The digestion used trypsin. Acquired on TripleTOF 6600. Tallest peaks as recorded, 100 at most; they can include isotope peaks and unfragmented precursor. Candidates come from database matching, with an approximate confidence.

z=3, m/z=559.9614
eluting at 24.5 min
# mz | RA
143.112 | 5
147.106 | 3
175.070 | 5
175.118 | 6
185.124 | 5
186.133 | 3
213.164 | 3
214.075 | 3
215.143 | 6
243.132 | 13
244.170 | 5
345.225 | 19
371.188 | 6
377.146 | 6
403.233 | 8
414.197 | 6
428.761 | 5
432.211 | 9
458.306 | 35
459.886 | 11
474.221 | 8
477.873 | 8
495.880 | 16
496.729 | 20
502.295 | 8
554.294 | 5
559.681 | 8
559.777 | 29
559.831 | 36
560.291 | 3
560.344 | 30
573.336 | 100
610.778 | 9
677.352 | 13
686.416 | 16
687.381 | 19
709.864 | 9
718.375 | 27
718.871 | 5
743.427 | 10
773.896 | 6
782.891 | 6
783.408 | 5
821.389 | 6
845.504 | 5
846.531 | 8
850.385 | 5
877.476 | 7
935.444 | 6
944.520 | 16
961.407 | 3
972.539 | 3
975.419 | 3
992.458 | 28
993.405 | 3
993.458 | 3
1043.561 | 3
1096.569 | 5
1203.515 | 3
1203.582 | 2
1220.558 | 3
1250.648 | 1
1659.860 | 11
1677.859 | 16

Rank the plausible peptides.
  LEQGHAANNGLDIAVR - secure

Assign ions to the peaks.
175.118 = y1 +R, 345.225 = y3 +AV, 458.306 = y4 +I, 573.336 = y5 +D, 686.416 = y6 +L, 743.427 = y7 +G, 1250.648 = y12, 718.375 = y14^2 +QG, 782.891 = y15^2 +E, 243.132 = b2 +LE, 371.188 = b3 +Q, 821.389 = b8, 935.444 = b9 +N, 992.458 = b10 +G, 496.729 = b10^2, 1220.558 = b12 +LD, 610.778 = b12^2, 1096.569 = y11-NH3, 709.864 = y14-NH3^2, 773.896 = y15-H2O^2, 975.419 = b10-NH3, 1203.515 = b12-NH3, 215.143 = a2, 554.294 = prec-NH3^3, 1677.859 = prec, 718.871 = y14^2 isotope, 993.458 = b10 isotope

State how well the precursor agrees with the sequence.
Error in ppm: +1.8 (calculated m/z 559.9604).

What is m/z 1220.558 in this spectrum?
What appears at m/z 1220.558 is b12, namely the first 12 residues (LEQGHAANNGLD), charge 1+.

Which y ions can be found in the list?
y1, y3, y4, y5, y6, y7, y12, y14 and y15.

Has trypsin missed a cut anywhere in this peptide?
No missed sites.